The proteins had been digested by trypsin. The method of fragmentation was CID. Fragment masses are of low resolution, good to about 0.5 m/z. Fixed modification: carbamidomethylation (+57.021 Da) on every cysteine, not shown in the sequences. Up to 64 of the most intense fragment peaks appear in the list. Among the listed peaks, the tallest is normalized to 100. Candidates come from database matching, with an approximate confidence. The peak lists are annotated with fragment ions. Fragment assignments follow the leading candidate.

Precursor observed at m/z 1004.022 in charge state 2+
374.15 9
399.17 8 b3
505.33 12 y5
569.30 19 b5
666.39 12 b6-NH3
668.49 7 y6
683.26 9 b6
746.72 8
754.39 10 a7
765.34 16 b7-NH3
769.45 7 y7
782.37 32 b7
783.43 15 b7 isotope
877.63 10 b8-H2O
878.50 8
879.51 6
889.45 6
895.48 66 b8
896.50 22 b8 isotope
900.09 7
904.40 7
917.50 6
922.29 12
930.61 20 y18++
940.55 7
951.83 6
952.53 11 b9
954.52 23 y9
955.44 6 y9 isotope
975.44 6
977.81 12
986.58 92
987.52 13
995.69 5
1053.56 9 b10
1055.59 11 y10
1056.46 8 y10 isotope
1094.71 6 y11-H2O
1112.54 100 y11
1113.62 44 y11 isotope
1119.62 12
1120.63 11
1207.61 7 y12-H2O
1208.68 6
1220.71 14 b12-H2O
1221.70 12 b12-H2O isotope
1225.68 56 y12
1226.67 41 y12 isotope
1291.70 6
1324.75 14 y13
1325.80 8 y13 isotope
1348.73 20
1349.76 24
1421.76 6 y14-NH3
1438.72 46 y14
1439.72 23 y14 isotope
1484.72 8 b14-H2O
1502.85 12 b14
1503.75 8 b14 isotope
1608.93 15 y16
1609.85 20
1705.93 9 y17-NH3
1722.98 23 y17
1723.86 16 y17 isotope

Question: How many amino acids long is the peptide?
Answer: 19 amino acid residues.

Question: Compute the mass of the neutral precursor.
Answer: In daltons, 2006.029, from (m/z − 1.00728) × 2.

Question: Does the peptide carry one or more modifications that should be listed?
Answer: Negative.

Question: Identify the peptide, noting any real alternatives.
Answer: FHNGINVIGTGQTYTSGIK
Confidence: very high

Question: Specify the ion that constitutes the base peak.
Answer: m/z 1112.54: y11, the last 11 residues (GTGQTYTSGIK), charge 1+.

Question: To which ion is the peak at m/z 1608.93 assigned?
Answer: Peak at m/z 1608.93, assigned y16: the last 16 residues (GINVIGTGQTYTSGIK), charge 1+.

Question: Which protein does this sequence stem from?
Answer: Cell division protein FtsA (ftsA, P63764), residues 24 to 42.

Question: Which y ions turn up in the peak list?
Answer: y5, y6, y7, y9, y10, y11, y12, y13, y14, y16, y17 and y18.